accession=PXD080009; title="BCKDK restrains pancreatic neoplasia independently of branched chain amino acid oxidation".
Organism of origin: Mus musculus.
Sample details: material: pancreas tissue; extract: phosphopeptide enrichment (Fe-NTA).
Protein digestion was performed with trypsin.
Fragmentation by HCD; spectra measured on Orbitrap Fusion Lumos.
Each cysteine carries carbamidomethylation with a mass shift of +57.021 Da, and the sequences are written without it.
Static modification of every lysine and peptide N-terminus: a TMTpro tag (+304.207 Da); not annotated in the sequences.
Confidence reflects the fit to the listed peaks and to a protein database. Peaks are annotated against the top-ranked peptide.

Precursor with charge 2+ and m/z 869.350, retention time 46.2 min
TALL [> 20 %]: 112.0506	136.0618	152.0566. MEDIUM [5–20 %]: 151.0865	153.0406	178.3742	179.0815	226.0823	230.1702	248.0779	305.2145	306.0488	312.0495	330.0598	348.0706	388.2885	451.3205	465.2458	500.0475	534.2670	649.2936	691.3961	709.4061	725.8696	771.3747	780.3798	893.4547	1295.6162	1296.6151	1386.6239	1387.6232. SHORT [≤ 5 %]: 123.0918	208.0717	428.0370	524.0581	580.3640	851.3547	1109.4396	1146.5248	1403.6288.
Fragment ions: y1 +K 451.3205, y2 +E 580.3640, y3 +E 709.4061, b1 +C 465.2458, y3-18 691.3961, y5-98 893.4547, b2-98 534.2670, b3-98 649.2936, cleaved tag 305.2145
Hits:
#1 CS(ph)DS(ph)DEEK - 90%
PTMs: phosphorylation on S2 and phosphorylation on S4
Elemental formula: C51[13C]14H108N12[15N]4O32P2S
Monoisotopic mass: 1736.6863 Da
Matched intensity: 15%
Cleavages seen: 4 of 7
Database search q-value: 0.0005
From protein: Clathrin interactor 1 (Clint1, Q99KN9)
Position in protein: 239-246
Observed mass: 1736.685 Da
Residues whose order the peaks leave open: S2-D5